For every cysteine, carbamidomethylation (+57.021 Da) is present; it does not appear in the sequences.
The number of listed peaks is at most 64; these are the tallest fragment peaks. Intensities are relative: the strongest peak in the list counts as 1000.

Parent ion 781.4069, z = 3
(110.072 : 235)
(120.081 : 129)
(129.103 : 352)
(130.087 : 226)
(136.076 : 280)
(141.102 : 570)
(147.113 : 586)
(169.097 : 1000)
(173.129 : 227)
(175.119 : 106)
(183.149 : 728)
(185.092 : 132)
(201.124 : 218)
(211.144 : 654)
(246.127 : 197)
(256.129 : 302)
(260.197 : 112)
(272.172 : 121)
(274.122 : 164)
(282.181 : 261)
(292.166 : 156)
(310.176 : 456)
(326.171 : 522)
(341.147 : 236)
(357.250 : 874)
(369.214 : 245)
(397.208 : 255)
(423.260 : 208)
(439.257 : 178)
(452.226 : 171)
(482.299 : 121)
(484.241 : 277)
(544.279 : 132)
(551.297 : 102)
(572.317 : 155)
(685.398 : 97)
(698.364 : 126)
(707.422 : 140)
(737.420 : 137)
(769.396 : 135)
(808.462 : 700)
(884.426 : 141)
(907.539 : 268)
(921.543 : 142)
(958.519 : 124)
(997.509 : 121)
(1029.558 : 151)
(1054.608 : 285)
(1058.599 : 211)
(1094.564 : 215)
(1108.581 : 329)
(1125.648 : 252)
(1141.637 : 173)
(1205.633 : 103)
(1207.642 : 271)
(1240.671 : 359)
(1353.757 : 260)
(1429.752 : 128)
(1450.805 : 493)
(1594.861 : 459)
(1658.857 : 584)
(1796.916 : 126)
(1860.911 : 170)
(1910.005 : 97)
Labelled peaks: 110.072 (Imm-H); 129.103 (y1-H2O); 130.087 (y1-NH3); 136.076 (Imm-Y); 147.113 (y1); 173.129 (a2); 201.124 (b2); 256.129 (internal-SPA); 282.181 (internal-PAL); 292.166 (y2-H2O); 310.176 (y2); 341.147 (internal-PDQ); 369.214 (b4); 423.260 (y3); 482.299 (b5); 484.241 (internal-PALSD); 737.420 (y7); 808.462 (y8); 921.543 (y9); 1058.599 (y10); 1141.637 (y11-CH4SO); 1205.633 (y11); 1429.752 (y13-NH3); 1594.861 (y15-CH4SO); 1658.857 (y15); 1796.916 (y17-CH4SO); 1860.911 (y17); 1910.005 (y18-CH4SO)
Call: ISPALSDPDQIM(+15.99)HIAGTGVLYK, probability 99%
Calculated mass: 2341.1988 Da; Bonds covered: 12 of 21; Order not shown by the fragments: I1-S2, P3-A4, S6-D7, P8-I11, G16-V19

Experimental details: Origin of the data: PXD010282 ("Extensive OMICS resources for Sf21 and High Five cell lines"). Species listed for the study: Spodoptera frugiperda and Trichoplusia ni. Sample conditions: strain: Sf21; material: cells; extract: tryptic peptides, high pH reversed-phase prefractionated; method: MaxQuant Andromeda peak list, HCD FTMS. Protease for the digest: trypsin. The software merged each recognised isotope cluster into one peak at charge 1.